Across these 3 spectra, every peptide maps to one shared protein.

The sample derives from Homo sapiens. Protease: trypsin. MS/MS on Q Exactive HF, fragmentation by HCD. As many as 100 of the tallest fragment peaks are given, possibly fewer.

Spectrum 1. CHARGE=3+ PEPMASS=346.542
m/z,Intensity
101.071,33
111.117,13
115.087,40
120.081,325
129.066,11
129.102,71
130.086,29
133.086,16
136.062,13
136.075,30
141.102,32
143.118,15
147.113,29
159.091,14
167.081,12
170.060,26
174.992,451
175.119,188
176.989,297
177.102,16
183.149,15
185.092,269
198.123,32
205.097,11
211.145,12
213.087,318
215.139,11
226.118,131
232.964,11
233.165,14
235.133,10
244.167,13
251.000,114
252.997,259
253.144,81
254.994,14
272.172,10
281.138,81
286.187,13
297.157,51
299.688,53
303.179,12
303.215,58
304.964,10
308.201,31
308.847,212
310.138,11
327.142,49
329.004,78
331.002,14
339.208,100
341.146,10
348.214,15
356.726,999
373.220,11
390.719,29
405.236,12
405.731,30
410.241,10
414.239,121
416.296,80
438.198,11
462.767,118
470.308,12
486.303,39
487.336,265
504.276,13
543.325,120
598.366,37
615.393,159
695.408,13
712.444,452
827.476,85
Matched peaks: 356.726 = y6 2+ | 712.444 = y6 | 213.087 = PD internal | 185.092 = PD-CO internal | 487.336 = y4 | 308.847 = y8 3+ | 175.119 = y1 | 615.393 = y5 | 226.118 = PQ internal | 414.239 = y7 2+ | 462.767 = y8 2+ | 827.476 = y7 | 416.296 = y3 | 303.215 = y2 | 299.688 = y5-NH3 2+ | 297.157 = PQA internal | 598.366 = y5-NH3 | 101.071 = Imm-Q | 198.123 = PQ-CO internal | 308.201 = y5 2+ | 405.731 = y7-NH3 2+ | 183.149 = a2 | 348.214 = y6-NH3 2+ | 286.187 = y2-NH3 | 695.408 = y6-NH3 | 244.167 = y4 2+ | 470.308 = y4-NH3 | 211.145 = b2 | 405.236 = y7-H2O 2+ | 438.198 = PDPQ internal | 310.138 = PDP internal | 341.146 = DPQ internal | 410.241 = PQAL internal
Interpretation: LPDPQALKR (secure, 99%)

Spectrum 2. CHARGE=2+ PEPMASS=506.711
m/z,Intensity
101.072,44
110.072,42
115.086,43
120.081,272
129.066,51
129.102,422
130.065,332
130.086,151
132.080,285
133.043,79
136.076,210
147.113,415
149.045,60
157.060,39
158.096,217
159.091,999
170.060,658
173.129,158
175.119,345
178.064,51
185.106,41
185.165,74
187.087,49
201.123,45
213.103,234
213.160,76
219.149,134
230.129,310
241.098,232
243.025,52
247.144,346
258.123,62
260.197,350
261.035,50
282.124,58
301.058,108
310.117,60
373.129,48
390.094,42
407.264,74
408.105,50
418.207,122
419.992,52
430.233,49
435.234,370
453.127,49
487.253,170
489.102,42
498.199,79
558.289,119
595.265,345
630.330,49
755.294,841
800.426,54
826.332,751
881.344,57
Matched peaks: 159.091 = Imm-W | 755.294 = y5 | 826.332 = y6 | 435.234 = y3 | 175.119 = y1 | 595.265 = y4 | 230.129 = a2 | 136.076 = Imm-Y | 418.207 = y3-NH3 | 498.199 = parent-NH3 2+ | 133.043 = Imm-C(cam) | 258.123 = b2
Interpretation: WAC(cam)C(cam)PYR (secure, 99%)

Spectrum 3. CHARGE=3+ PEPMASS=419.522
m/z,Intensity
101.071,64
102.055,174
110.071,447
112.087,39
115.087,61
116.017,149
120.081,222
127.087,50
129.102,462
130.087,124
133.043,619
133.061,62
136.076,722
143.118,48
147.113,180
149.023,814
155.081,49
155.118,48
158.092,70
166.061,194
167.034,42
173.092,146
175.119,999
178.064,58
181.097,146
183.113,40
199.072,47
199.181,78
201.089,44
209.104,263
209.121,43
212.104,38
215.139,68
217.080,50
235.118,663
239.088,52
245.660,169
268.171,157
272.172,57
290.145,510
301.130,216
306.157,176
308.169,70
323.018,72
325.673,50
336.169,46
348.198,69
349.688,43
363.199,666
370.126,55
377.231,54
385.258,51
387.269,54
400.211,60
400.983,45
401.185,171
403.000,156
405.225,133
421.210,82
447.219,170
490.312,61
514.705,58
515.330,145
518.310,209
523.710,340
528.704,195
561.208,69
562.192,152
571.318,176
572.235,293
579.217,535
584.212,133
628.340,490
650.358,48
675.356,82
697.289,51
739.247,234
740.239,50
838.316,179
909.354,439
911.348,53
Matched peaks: 175.119 = y1 | 133.043 = Imm-C(cam) | 579.217 = y4 | 290.145 = y2 | 110.071 = Imm-H | 909.354 = y7 | 523.710 = y8 2+ | 572.235 = y9 2+ | 739.247 = y5 | 518.310 = b5 | 838.316 = y6 | 306.157 = PHA internal | 102.055 = Imm-E | 562.192 = y4-NH3 | 405.225 = PHAV internal | 308.169 = HAV internal | 158.092 = y1-NH3 | 348.198 = b3 | 561.208 = y4-H2O | 490.312 = a5 | 514.705 = y8-H2O 2+ | 370.126 = y5 2+ | 201.089 = y3-H2O 2+ | 112.087 = Imm-R-NH3
Interpretation: LPHAVC(cam)C(cam)EDR (secure, 99%)

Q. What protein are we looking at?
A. Progranulin (GRN, P28799).

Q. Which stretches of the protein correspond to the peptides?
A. LPDPQALKR (354-362), LPHAVCCEDR (469-478), WACCPYR (541-547).

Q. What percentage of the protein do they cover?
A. Residue count: 26 covered of 593 total (4%).